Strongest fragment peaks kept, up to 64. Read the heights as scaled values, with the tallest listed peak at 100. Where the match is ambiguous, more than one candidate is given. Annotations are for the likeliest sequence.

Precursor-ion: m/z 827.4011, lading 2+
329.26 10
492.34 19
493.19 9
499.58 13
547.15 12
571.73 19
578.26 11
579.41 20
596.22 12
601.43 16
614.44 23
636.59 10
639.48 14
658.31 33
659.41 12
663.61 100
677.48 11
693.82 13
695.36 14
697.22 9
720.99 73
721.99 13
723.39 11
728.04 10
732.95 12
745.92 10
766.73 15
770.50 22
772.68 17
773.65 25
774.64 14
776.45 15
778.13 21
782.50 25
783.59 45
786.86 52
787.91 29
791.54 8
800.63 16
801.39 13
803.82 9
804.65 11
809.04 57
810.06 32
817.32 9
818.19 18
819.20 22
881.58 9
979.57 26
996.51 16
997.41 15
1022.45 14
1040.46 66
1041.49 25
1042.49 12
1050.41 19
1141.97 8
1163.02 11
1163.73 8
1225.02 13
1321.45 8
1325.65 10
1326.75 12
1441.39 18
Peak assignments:
- 601.43: y5
- 658.31: y6 +G
- 773.65: y7 +N(+0.98)
- 1040.46: y10 +PGL
- 1325.65: y13 +PST
- 663.61: y13 2+
- 720.99: y14 2+ +D
- 770.50: y15 2+ +V
- 329.26: b3 +NVD
- 614.44: b6 +PST
- 881.58: b9 +PGL
- 996.51: b10 +N(+0.98)
- 596.22: b6-H2O
- 979.57: b10-NH3
- 659.41: y6 isotope
- 774.64: y7 isotope
- 1041.49: y10 isotope
Candidate: NVDPSTPGLN(+0.98)GPGNWK
Confidence: 98%
Monoisotopic mass: 1652.7794 Da
Mass error: +5.0 ppm
Bond coverage: 7 of 15
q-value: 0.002
From protein: Glycoside hydrolase family 32 protein (M408DRAFT_119217, A0A0C2WTK1)
Observed mass: 1652.788 Da
Order not shown by the fragments: P4-T6, P7-L9, P12-K16

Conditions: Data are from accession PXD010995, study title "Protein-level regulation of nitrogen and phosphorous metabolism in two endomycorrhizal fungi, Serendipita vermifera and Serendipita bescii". The biological material was derived from Serendipita vermifera MAFF 305830. Experimental condition: method: 2D LC-MS/MS, LTQ Orbitrap. Digestion enzyme: trypsin. Low-resolution MS/MS; allow 0.5 m/z on fragment masses.